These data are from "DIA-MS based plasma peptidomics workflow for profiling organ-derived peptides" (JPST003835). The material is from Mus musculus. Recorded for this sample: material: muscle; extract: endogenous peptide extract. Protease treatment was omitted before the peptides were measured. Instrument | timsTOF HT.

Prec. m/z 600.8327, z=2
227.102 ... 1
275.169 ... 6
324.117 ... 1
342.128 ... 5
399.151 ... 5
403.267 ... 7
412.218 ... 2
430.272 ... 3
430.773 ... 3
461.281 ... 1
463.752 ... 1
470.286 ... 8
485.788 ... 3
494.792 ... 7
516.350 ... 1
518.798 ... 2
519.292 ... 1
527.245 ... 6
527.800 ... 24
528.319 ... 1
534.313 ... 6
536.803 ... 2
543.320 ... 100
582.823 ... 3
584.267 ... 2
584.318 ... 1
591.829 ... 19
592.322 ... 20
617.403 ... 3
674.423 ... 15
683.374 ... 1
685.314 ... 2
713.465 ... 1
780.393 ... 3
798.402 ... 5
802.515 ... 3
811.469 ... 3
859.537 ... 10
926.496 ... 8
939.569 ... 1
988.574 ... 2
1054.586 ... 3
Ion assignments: int. PE = 227.102, y2 = 275.169, b3-H2O = 324.117, b3 = 342.128, b4 = 399.151, y3 = 403.267, int. PEGK = 412.218, y8²⁺ = 430.272, b9²⁺ = 463.752, y9-H2O²⁺ = 485.788, y9²⁺ = 494.792, y4 = 516.350, b10-H2O²⁺ = 518.798, b10-NH3²⁺ = 519.292, b5 = 527.245, b10²⁺ = 527.800, y10-H2O²⁺ = 534.313, y10²⁺ = 543.320, b6 = 584.267, precursor-H2O²⁺ = 591.829, precursor-NH3²⁺ = 592.322, y5 = 617.403, y6 = 674.423, b7 = 685.314, b8-H2O = 780.393, b8 = 798.402, y7 = 802.515, y8 = 859.537, b9 = 926.496, y9 = 988.574, b10 = 1054.586
Potential peptides: {"DPEGKGTIKKQ": 0.99}
Modifications: none; Chemical formula: C51H89N15O18; Monoisotopic mass: 1199.6510 Da; Share of listed intensity explained: 91%; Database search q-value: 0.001; Protein match: Myosin regulatory light chain 11 (Myl11, P97457); Protein's organism: Mus musculus; Precursor neutral mass: 1199.651 Da